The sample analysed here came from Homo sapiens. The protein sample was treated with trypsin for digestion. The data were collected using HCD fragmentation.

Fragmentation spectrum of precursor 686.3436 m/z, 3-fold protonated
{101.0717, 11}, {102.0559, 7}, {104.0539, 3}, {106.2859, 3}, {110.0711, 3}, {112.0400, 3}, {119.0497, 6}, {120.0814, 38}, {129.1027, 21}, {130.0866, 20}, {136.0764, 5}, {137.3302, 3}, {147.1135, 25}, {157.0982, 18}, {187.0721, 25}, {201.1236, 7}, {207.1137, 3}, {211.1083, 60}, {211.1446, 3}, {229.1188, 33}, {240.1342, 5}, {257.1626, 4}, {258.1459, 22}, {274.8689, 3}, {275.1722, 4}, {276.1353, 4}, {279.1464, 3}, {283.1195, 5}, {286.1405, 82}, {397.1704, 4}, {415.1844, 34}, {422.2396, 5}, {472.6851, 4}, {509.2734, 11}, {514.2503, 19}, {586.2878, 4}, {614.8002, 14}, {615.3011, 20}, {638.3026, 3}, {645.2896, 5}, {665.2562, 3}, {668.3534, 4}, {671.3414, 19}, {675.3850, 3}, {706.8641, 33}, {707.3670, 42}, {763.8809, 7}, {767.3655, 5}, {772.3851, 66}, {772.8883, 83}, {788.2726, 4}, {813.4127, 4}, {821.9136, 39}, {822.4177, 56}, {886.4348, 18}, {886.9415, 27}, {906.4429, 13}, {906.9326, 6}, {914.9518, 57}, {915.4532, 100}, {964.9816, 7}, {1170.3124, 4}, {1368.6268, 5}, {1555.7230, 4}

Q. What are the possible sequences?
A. [+42.0106]-SVGEVMAIGRTFEESFQK
Match probability: 0.99

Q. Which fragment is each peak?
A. y16²⁺ M+1 = 915.4532, y13²⁺ M+1 = 772.8883, b3 = 286.1405, y13²⁺ = 772.3851, b2-H2O = 211.1083, y16²⁺ = 914.9518, y14²⁺ M+1 = 822.4177, y12²⁺ M+1 = 707.3670, y14²⁺ = 821.9136, imm. F = 120.0814, b4 = 415.1844, y12²⁺ = 706.8641, b2 = 229.1188, y1 = 147.1135, int GE = 187.0721, a3 = 258.1459, y1-H2O = 129.1027, y1-NH3 = 130.0866, y10²⁺ M+1 = 615.3011, b5 = 514.2503, y11²⁺ = 671.3414, int VG = 157.0982, b9 = 886.4348, y10²⁺ = 614.8002, y16-NH3²⁺ = 906.4429, imm. Q = 101.0717, y4 = 509.2734, a1 = 102.0559, a2 = 201.1236, y13-NH3²⁺ = 763.8809, y3 = 422.2396, y6 = 767.3655, b6 = 645.2896, y2 = 275.1722, y2-H2O = 257.1626, b4-H2O = 397.1704, y9²⁺ = 586.2878, y14-NH3²⁺ = 813.4127, int FQ = 276.1353, imm. M = 104.0539

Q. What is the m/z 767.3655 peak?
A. The peak at m/z 767.3655 comes from y6, that is, the last 6 residues (EESFQK), charge 1+.

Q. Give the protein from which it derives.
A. Carbamoyl-phosphate synthase [ammonia], mitochondrial (CPS1, P31327), residues 794 to 811.